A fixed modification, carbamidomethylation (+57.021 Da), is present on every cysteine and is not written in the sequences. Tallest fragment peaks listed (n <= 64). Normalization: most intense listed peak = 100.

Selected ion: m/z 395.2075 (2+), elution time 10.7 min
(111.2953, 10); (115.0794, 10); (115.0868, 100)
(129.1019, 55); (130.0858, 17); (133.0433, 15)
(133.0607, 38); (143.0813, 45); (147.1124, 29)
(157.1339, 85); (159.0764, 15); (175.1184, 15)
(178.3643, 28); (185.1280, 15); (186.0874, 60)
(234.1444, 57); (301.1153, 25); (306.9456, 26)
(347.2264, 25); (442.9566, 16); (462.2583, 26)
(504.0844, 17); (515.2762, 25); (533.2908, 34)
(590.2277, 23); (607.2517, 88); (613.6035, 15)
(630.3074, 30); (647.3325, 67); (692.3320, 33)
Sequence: AANADISK
Probability: 0.99
Calculated monoisotopic mass: 788.4028 Da
Precursor mass error: -3.0 ppm
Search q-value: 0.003
Species: Vibrio cholerae
Precursor neutral mass: 788.400 Da
Order not shown by the fragments: none
Interpreted peaks: a2 115.0868, y1-H2O 129.1019, y1-NH3 130.0858, b2 143.0813, y1 147.1124, internal-AN 186.0874, y2 234.1444, internal-NAD 301.1153, y3 347.2264, y4 462.2583, y5-H2O 515.2762, y5 533.2908, y6-NH3 630.3074, y6 647.3325

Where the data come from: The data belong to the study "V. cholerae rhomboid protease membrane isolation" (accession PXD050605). Organism(s): Vibrio cholerae O1 biovar El Tor str. N16961. Conditions of this sample: strain: N16961; material: membrane fraction; fraction: gel band 10. For digestion, trypsin was used. The mass spectrometer was Orbitrap Fusion Lumos.